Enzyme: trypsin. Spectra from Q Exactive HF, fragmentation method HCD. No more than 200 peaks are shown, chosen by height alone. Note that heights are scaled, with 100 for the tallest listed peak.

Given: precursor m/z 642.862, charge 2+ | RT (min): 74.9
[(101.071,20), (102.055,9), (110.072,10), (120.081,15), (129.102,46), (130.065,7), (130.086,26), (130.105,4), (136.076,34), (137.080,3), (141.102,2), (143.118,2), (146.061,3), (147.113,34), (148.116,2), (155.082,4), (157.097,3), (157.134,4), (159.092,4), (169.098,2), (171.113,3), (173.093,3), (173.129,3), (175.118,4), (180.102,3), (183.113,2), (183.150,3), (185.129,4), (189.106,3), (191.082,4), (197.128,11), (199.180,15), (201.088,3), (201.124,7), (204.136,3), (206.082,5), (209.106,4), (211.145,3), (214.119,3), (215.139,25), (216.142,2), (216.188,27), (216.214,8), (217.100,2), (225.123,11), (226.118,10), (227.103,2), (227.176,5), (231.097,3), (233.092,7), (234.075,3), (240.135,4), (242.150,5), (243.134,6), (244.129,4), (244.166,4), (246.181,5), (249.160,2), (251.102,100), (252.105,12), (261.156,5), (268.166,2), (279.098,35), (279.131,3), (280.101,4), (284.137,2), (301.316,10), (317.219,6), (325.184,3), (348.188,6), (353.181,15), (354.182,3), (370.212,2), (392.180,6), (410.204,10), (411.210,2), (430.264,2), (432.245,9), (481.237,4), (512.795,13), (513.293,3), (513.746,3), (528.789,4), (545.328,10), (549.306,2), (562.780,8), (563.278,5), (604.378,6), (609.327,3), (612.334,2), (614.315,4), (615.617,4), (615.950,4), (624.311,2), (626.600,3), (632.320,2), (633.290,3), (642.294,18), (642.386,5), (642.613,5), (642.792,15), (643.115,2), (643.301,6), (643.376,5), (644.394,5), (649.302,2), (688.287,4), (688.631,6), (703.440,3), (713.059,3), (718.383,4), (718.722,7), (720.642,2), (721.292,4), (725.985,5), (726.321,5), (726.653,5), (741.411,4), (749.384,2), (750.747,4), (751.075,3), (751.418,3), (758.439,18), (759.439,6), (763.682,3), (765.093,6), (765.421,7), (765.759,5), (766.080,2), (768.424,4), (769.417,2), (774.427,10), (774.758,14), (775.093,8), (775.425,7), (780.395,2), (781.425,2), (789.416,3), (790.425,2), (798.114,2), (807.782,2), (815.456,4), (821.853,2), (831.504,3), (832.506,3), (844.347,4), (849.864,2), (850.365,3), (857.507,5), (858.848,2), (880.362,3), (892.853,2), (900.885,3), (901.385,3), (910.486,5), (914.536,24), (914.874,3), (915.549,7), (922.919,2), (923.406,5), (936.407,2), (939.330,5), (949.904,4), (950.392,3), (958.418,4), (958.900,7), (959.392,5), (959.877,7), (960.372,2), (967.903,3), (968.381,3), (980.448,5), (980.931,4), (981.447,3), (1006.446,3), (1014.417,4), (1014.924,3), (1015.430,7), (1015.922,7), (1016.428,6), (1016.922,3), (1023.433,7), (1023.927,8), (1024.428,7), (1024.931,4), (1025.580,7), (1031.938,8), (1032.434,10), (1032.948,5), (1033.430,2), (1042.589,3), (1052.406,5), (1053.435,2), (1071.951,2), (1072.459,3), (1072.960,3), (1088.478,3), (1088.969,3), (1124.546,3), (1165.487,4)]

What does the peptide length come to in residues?
12 residues in total.

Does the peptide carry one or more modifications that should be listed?
No reportable modification.

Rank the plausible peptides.
ELQGVNVIDAVK
Confidence in the match: confident
Alternatives: none

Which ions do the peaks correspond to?
y1 +K: 147.113
y2 +V: 246.181
y3 +A: 317.219
y4 +D: 432.245
y5 +I: 545.328
y7 +NV: 758.439
y8 +V: 857.507
y9 +G: 914.536
y10 +Q: 1042.589
b2 +EL: 243.134
y1-H2O: 129.102
y1-NH3: 130.086
y7-NH3: 741.411
y10-H2O++: 512.795
b2-H2O: 225.123
b3-H2O: 353.181
b4-H2O: 410.204
a1: 102.055
a2: 215.139
immonium Q: 101.071
y1-H2O isotope: 130.105
y1 isotope: 148.116
a2 isotope: 216.142
b3-H2O isotope: 354.182
b4-H2O isotope: 411.210
y10-H2O++ isotope: 513.293
y7 isotope: 759.439

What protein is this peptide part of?
Leucine-rich repeat transmembrane neuronal protein 3 (Lrrtm3, Q8BZ81), residues 345 to 356.

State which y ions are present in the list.
y1, y2, y3, y4, y5, y7, y8, y9 and y10.

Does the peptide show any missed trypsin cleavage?
Count: 0.